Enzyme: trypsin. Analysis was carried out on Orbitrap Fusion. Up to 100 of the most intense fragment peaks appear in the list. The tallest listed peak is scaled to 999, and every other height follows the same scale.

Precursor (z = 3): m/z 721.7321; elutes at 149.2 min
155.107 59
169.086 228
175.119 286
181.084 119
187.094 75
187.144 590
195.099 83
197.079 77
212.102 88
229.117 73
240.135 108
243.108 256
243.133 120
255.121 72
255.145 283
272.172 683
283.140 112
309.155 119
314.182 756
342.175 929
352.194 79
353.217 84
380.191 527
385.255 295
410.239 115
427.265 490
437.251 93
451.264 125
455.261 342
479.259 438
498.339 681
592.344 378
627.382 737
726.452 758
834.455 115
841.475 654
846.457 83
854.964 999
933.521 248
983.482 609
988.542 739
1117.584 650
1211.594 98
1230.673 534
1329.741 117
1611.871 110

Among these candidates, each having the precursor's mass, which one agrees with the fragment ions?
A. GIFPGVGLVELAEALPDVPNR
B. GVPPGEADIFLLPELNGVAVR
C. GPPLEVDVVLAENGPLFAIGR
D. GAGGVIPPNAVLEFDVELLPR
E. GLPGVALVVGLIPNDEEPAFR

Choice D, GAGGVIPPNAVLEFDVELLPR. Match counts for b and y ions: 2 for A, 2 for B, 1 for C, 18 for D and 1 for E.

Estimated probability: 99%
Matched peaks:
y1	175.119
internal PN	212.102
internal VE	229.117
b4	243.108
internal LE	243.133
y2-17	255.145
y2	272.172
internal PNA	283.140
internal PPN	309.155
a5	314.182
b5	342.175
internal PPNA	380.191
y3	385.255
a6	427.265
b6-18	437.251
b6	455.261
internal PPNAV	479.259
y4	498.339
internal PPNAVL	592.344
y5	627.382
y6	726.452
b10	834.455
y7	841.475
y15-17^2	846.457
y15^2	854.964
b11	933.521
y8	988.542
y9	1117.584
y10	1230.673
y11	1329.741
y14	1611.871